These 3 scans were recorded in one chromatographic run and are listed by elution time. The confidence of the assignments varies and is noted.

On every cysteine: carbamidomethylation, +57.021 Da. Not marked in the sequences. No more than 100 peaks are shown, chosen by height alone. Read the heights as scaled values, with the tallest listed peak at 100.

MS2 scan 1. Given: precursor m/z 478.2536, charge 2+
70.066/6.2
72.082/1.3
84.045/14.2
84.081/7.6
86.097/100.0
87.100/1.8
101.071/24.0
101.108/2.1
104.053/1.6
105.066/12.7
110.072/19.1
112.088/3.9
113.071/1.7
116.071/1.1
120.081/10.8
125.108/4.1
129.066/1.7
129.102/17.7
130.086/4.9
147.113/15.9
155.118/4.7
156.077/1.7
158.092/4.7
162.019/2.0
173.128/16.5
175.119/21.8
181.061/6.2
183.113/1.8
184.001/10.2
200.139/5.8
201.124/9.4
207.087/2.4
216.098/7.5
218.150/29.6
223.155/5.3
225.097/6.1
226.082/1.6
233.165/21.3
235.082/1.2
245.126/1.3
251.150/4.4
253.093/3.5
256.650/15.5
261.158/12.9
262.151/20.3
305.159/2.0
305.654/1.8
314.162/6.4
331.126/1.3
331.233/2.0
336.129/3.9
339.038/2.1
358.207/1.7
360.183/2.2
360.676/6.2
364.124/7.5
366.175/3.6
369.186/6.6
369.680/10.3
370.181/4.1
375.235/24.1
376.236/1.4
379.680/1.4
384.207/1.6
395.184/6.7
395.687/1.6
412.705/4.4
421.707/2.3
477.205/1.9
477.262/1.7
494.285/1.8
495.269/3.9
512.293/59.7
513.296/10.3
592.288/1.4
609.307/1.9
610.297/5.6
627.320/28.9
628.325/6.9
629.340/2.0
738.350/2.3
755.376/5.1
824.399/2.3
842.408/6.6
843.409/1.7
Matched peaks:
y1 175.119
y2 262.151
y3 375.235
y4 512.293
y4(2+) 256.650
y5 627.320
y5(2+) 314.162
y6 755.376
y7 842.408
y7(2+) 421.707
b2 201.124
y1-17 158.092
y2-17 245.126
y3-17 358.207
y4-18 494.285
y4-17 495.269
y5-18 609.307
y5-17 610.297
y5-18(2+) 305.159
y5-17(2+) 305.654
y6-17 738.350
y6-18(2+) 369.186
y6-17(2+) 369.680
y7-18 824.399
y7-18(2+) 412.705
b2-18 183.113
a2 173.128
internal SQ 216.098
internal HI-28 223.155
internal N[+0.9840]H-28 225.097
internal HI 251.150
internal N[+0.9840]H 253.093
internal SQN[+0.9840] 331.126
internal N[+0.9840]HI 366.175
imm(Q-17) 84.045
imm(L/I) 86.097
imm(Q) 101.071
imm(H) 110.072
imm(R-17) 112.088
imm(L/I) iso1 87.100
y6-17(2+) iso1 370.181
y3 iso1 376.236
y4 iso1 513.296
y5 iso1 628.325
y7 iso1 843.409
Plausible peptides: {"LSQN[+0.9840]HISR": "very strong"}
Error: +4.6 ppm

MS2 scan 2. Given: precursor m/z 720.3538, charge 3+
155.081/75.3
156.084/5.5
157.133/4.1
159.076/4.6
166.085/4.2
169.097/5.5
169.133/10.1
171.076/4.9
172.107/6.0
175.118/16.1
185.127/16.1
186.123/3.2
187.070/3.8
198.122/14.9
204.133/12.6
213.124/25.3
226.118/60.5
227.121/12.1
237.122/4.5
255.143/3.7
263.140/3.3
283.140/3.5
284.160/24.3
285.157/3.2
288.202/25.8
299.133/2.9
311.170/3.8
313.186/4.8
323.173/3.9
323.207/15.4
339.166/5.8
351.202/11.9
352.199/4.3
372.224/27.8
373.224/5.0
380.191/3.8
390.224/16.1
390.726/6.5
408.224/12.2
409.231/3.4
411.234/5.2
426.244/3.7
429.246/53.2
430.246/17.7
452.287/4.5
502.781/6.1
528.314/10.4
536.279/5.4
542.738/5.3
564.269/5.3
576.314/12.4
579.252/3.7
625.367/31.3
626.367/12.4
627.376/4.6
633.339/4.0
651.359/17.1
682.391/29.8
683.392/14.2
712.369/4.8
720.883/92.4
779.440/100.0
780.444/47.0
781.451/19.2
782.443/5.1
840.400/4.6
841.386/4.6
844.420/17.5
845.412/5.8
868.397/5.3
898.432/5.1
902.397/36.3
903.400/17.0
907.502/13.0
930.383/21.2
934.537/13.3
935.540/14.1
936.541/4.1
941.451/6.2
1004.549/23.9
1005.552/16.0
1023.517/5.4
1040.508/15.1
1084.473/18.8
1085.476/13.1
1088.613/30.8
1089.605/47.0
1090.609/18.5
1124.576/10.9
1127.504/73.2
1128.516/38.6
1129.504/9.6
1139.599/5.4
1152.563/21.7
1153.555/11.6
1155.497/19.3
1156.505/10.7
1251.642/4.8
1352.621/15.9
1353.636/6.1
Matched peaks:
y2 204.133
y4 372.224
y5 429.246
y6 528.314
y7 625.367
y7(2+) 313.186
y8 682.391
y9 779.440
y9(2+) 390.224
b13 1129.504
y2-18 186.123
internal PGA 226.118
internal GAPG 283.140
internal GSPG 299.133
internal GPVG 311.170
internal PGAP 323.173
internal PGPV 351.202
internal PGAPG 380.191
internal PGPVG 408.224
internal PGA iso1 227.121
y4 iso1 373.224
y9(2+) iso1 390.726
internal PGPVG iso1 409.231
y5 iso1 430.246
y7 iso1 626.367
y7 iso2 627.376
y8 iso1 683.392
y9 iso1 780.444
y9 iso2 781.451
Plausible peptides: {"ENGSPGAPGAPGHPGPPGPVGPAGK": "strong"}
Error: -7.4 ppm
Peptide ends: one end was not made by the enzyme

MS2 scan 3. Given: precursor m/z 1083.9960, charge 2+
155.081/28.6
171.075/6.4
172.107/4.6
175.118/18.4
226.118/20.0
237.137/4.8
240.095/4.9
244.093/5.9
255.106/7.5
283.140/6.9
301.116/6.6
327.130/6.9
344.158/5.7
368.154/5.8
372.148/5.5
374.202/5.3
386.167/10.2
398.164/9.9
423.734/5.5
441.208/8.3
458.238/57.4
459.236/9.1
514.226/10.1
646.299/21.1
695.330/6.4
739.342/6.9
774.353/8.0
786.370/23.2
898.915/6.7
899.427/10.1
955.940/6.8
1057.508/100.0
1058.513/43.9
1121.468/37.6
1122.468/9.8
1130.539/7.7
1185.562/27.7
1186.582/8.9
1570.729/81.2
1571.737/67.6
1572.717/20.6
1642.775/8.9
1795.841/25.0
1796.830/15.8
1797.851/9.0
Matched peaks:
y1 175.118
y4 458.238
y6 646.299
y7 774.353
y10 1057.508
y12 1185.562
y16 1570.729
y19 1795.841
b3 244.093
b4 301.116
b5 372.148
y3-17 344.158
y4-17 441.208
internal PG 155.081
internal P[+15.9949]G 171.075
internal GAP 226.118
internal GAPG 283.140
internal P[+15.9949]GSQ 386.167
internal P[+15.9949]GSQGA 514.226
y4 iso1 459.236
y10 iso1 1058.513
y16 iso1 1571.737
y19 iso1 1796.830
Plausible peptides: {"GDAGAPGAP[+15.9949]GSQGAP[+15.9949]GLQGMPGER": "very weak"}

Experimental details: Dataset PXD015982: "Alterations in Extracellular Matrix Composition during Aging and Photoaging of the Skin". This sample is of Homo sapiens origin. Experimental condition: material: skin, hip; extract: cellular fraction (NaCl/CHAPS). Digested with trypsin. Acquisition was done on LTQ Orbitrap Velos.